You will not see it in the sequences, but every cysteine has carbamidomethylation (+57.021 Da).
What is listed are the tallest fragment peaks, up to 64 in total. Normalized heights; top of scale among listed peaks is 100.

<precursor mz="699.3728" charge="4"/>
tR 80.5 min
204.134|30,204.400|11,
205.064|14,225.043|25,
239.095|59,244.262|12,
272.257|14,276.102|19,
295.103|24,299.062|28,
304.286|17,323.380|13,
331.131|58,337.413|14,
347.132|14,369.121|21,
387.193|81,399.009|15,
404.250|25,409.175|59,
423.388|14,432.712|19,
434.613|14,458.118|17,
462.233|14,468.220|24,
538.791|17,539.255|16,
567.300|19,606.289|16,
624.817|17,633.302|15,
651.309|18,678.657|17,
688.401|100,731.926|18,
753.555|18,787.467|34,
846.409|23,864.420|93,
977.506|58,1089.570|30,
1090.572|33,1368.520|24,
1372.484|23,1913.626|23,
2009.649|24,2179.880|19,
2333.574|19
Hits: {"EPVPGGGGAAALVGAIGM[Oxidation]ALGNMVGNLTVGK": 0.85}
Mods: oxidation on M18
Molecular formula: C120H204N34O38S2
Monoisotopic mass: 2793.4517 Da
Mass error: +3.7 ppm
Bond coverage: 8 of 30
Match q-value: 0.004
Protein match: Methenyltetrahydrofolate cyclohydrolase (TEPIRE1_0602, U4QC37)
Neutral mass: 2793.462 Da
Peak annotations: 204.134 -> y2 | 276.102 -> int. GM[Oxidation]A | 404.250 -> y4 | 462.233 -> b5-H2O | 633.302 -> b8-H2O | 651.309 -> b8 | 688.401 -> y7 | 787.467 -> y8 | 846.409 -> b11-H2O | 864.420 -> b11 | 977.506 -> b12 | 1089.570 -> y11 | 1090.572 -> y11 13C

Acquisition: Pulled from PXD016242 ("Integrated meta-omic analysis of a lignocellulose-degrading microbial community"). Experimental condition: organism: SEM1b microbial consortium (Ruminiclostridium thermocellum, Coprothermobacter proteolyticus, Methanothermobacter thermautotrophicus and others); material: cells from culture; medium: spruce cellulose medium; time: 13 h. Peptides were produced with trypsin as the protease. MS2 spectra: HCD, acquired on Q Exactive.